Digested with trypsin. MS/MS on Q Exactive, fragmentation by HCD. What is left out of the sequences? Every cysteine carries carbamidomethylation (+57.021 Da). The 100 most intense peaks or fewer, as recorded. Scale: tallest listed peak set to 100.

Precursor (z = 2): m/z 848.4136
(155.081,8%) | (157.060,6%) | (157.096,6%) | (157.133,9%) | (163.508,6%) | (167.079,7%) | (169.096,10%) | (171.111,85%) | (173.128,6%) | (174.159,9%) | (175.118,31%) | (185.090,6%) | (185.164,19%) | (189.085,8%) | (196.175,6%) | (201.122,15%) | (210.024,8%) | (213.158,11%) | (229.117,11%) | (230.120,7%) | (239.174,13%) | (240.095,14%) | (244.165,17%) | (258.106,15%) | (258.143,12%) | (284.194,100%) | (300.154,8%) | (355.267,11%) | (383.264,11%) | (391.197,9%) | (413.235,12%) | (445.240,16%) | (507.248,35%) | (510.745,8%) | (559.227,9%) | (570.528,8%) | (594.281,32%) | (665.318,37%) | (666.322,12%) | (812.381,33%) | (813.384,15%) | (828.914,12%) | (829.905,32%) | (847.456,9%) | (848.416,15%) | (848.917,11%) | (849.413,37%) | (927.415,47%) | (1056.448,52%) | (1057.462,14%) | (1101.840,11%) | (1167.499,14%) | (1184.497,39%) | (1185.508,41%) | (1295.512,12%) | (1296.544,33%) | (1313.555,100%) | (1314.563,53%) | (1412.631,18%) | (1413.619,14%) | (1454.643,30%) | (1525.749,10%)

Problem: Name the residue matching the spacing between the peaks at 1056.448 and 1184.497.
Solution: The gap is 128.049, which matches glutamine (Q), residue mass 128.059.

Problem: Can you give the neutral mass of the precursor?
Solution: Result 1694.813 Da; calc: (m/z − 1.00728) × 2.

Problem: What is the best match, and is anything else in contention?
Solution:
#1 VALVEQEDFASGTSSR: secure

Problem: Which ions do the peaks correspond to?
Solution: b(2) at 171.11, y(1) at 175.12, int(LV-CO) at 185.16, int(TS) at 189.09, int(VE-CO) at 201.12, int(LV) at 213.16, int(VE) at 229.12, int(EQ-H2O) at 240.10, int(EQ) at 258.11, b(3) at 284.19, a(4) at 355.27, b(4) at 383.26, int(ALVE) at 413.24, y(5) at 507.25, y(6) at 594.28, y(7) at 665.32, y(7)+i at 666.32, y(8) at 812.38, y(8)+i at 813.38, y(9) at 927.42, y(10) at 1056.45, y(11)-NH3 at 1167.50, y(11) at 1184.50, y(11)+i at 1185.51, y(12)-NH3 at 1296.54, y(12) at 1313.56, y(12)+i at 1314.56, y(13) at 1412.63

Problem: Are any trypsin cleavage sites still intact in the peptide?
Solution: Zero.

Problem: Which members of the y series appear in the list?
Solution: y1, y5, y6, y7, y8, y9, y10, y11, y12 and y13.